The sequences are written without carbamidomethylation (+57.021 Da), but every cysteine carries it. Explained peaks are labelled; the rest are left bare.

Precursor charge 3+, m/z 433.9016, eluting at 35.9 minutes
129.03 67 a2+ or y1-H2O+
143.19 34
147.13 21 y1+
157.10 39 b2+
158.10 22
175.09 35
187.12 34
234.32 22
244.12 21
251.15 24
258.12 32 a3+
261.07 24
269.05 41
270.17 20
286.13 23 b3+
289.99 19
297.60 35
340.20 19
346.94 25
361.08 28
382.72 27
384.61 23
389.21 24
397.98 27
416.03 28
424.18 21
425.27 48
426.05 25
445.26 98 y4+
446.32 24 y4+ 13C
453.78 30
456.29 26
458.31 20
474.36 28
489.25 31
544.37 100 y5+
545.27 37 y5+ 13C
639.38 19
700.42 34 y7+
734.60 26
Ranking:
  VGEGEQGVVGLQK (confidence 99%)
Mods: none | Molecular formula: C55H94N16O20 | Calculated monoisotopic mass: 1298.6830 Da | Mass error: -0.0 ppm | Share of listed intensity explained: 37% | Bonds covered: 6 of 12 | Observed mass: 1298.683 Da | Order not shown by the fragments: V1-G2, G4-Q6, G7-V8, G10-Q12

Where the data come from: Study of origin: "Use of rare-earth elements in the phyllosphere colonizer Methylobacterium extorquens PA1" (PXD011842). Sample organism: Methylorubrum extorquens PA1. Recorded for this sample: strain: PA1; material: bacterial cells; setting: in planta (Arabidopsis thaliana phyllosphere). Proteolysis was carried out with trypsin. Note that the data were acquired on Orbitrap Fusion with HCD fragmentation. Low-resolution MS/MS; allow 0.5 m/z on fragment masses.